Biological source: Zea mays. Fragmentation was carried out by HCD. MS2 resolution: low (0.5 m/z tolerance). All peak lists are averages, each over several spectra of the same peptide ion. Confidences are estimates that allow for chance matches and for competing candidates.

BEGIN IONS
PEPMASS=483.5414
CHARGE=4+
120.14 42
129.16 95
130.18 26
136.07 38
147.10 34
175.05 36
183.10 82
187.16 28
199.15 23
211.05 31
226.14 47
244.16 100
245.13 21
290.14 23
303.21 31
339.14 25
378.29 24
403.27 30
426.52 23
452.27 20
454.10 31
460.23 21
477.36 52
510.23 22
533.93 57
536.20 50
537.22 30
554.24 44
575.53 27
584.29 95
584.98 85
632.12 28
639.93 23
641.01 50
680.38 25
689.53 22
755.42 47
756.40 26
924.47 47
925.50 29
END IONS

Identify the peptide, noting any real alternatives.
PIQGGTPLTLLRPAGSKPK, secure

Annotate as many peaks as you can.
* 129.16 = y1-18
* 147.10 = y1
* 183.10 = a2
* 211.05 = b2
* 226.14 = y2-18
* 244.16 = y2
* 339.14 = b3
* 378.29 = b4-18
* 460.23 = y13^3
* 477.36 = y9^2
* 533.93 = y10^2
* 536.20 = b6-18
* 554.24 = b6
* 575.53 = y11-18^2
* 584.29 = y11^2
* 632.12 = y12-18^2
* 641.01 = y12^2
* 680.38 = y13-18^2
* 689.53 = y13^2

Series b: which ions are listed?
b2, b3 and b6.

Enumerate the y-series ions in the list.
y1, y2, y9, y10, y11, y12 and y13.

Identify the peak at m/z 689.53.
m/z 689.53 is identified as y13^2, representing the last 13 residues (PLTLLRPAGSKPK), charge 2+.